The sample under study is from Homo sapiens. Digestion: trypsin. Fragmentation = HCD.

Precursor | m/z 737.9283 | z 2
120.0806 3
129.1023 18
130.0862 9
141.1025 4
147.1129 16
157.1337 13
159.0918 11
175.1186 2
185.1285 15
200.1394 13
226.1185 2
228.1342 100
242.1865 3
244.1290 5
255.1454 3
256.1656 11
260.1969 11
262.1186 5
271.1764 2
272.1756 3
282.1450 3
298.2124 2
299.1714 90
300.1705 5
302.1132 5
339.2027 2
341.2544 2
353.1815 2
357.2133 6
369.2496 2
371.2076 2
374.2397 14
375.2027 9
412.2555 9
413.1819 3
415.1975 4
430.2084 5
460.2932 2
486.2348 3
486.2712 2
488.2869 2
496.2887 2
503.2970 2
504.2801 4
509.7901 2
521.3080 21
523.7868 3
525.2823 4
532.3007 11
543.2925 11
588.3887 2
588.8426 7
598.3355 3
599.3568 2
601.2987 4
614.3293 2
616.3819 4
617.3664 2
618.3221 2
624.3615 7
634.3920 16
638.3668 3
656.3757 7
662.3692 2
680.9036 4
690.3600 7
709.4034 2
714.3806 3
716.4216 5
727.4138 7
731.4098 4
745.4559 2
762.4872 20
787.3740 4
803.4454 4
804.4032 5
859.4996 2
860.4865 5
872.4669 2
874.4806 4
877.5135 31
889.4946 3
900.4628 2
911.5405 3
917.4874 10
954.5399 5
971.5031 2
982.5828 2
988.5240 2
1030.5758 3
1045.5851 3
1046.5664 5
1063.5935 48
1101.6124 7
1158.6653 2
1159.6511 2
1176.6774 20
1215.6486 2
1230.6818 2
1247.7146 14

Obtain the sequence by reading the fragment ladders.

In neutral form, the 2+ precursor at m/z 737.9283 has a mass of 1473.842 Da.

The y ladder begins at 19.018 (water plus a proton) and is read from the C-terminus:
y1 147.1129: +128.0951 = K
y2 260.1969: +113.0840 = L/I
y3 374.2397: +114.0428 = N
y4 521.3080: +147.0683 = F
y5 634.3920: +113.0840 = L/I
y6 762.4872: +128.0952 = K
y7 877.5135: +115.0263 = D
y8 1063.5935: +186.0800 = W
y9 1176.6774: +113.0839 = L/I
y10 1247.7146: +71.0372 = A
Difference between MH+ and the last y ion: 227.13 = maybe A + R, or L/I + N, or Q + V; order not shown

b ions read from the N-terminal end; the starting point is a proton (1.007):
b2 228.1342: +227.1269 = maybe A + R, or L/I + N, or Q + V; order not shown
b3 299.1714: +71.0372 = A
b4 412.2555: +113.0841 = L/I
b5 598.3355: +186.0800 = W
b? 954.5399: +356.2044 = a gap, left open
b? 1101.6124: +147.0725 = F
b? 1215.6486: +114.0362 = N
Whole peptide (MH+, less water) minus the last b ion: 241.19 = maybe K + L/I; order not shown

These steps get as far as [gap 227.1269]ALWDKLFNLK, leaving the gaps open. L stands for leucine or isoleucine, which have the same mass.

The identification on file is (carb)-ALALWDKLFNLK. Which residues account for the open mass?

Gap 227.1269 -> (carb)-AL (227.127)
Calculated mass 1473.834 Da; observed 1473.842 Da.

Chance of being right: 0.99
Peak identities:
y1	147.1129
y2	260.1969
y3	374.2397
y4	521.3080
y5	634.3920
y6	762.4872
y7	877.5135
y8	1063.5935
y8++	532.3007
y9	1176.6774
y9++	588.8426
y10	1247.7146
y10++	624.3615
y11++	680.9036
b2	228.1342
b3	299.1714
b4	412.2555
b5	598.3355
b8	954.5399
b9	1101.6124
b10	1215.6486
y1-H2O	129.1023
y1-NH3	130.0862
y2-H2O	242.1865
y3-NH3	357.2133
y4-H2O	503.2970
y4-NH3	504.2801
y5-NH3	617.3664
y6-NH3	745.4559
y7-H2O	859.4996
y7-NH3	860.4865
y8-H2O	1045.5851
y8-NH3	1046.5664
y8-NH3++	523.7868
y9-H2O	1158.6653
y9-NH3	1159.6511
y10-NH3	1230.6818
a2	200.1394
a3	271.1764
internal LA-CO	157.1337
internal LA	185.1285
internal DK	244.1290
internal FN	262.1186
internal LW-CO	272.1756
internal LAL	298.2124
internal LW	300.1705
internal WD	302.1132
internal ALW	371.2076
internal LFN	375.2027
internal LWD	415.1975
internal WDK	430.2084
internal ALWD	486.2348
internal LFNL	488.2869
internal LWDK	543.2925
imm(F)	120.0806
imm(W)	159.0918